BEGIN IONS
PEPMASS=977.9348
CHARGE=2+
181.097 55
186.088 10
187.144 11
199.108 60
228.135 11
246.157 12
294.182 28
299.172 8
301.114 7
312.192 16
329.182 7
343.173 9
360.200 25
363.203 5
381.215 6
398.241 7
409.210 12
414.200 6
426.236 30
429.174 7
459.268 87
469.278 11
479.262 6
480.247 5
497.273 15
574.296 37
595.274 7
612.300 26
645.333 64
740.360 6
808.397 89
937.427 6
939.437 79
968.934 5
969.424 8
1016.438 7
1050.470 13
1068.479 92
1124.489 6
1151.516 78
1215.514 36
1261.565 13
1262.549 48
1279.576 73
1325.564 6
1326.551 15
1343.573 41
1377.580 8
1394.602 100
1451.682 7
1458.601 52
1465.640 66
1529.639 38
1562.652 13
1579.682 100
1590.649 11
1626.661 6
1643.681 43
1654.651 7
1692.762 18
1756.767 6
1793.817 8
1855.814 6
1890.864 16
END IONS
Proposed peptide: PTINADQM(+15.99)EMYADVNAR (prob. 99%)
Modifications: oxidation on M8 | Formula: C80H127N23O30S2 | Calculated monoisotopic mass: 1953.8561 Da | Error: -0.5 ppm | Intensity explained: 91% | Bonds covered: 14 of 16 | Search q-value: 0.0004 | Source protein: Acetyl-CoA carboxylase (ACC1, Q00955) | Protein's organism: Saccharomyces cerevisiae | Neutral mass: 1953.855 Da | Residues the ladder does not order: P1-T2, A16-R17
Assigned peaks: [(246.16, "y2"), (360.20, "y3"), (459.27, "y4"), (574.30, "y5"), (645.33, "y6"), (808.40, "y7"), (939.44, "y8"), (1068.48, "y9"), (1215.51, "y10"), (1343.57, "y11"), (1458.60, "y12"), (1529.64, "y13"), (1643.68, "y14"), (1756.77, "y15"), (199.11, "b2"), (312.19, "b3"), (426.24, "b4"), (497.27, "b5"), (612.30, "b6"), (740.36, "b7"), (1016.44, "b9"), (343.17, "y3-17"), (1050.47, "y9-18"), (1151.52, "y10-64"), (1279.58, "y11-64"), (1325.56, "y11-18"), (1326.55, "y11-17"), (1394.60, "y12-64"), (1465.64, "y13-64"), (1579.68, "y14-64"), (1626.66, "y14-17"), (1692.76, "y15-64"), (1793.82, "y16-64"), (181.10, "b2-18"), (294.18, "b3-18"), (409.21, "b4-17"), (479.26, "b5-18"), (480.25, "b5-17"), (595.27, "b6-17"), (398.24, "a4"), (469.28, "a5"), (968.93, "parent-18^2+"), (969.42, "parent-17^2+"), (186.09, "internal-NA"), (228.14, "internal-IN"), (299.17, "internal-INA"), (301.11, "internal-NAD"), (329.18, "internal-TIN"), (414.20, "internal-INAD"), (429.17, "internal-NADQ")]

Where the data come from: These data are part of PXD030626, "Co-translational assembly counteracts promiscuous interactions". Origin (species): Saccharomyces cerevisiae. The sample: material: affinity pull-down eluate. Proteins were cut into peptides with trypsin. Measurements were performed with Orbitrap Fusion Lumos as the instrument. Fragment m/z values are singly charged equivalents where a charge could be assigned, and as recorded otherwise.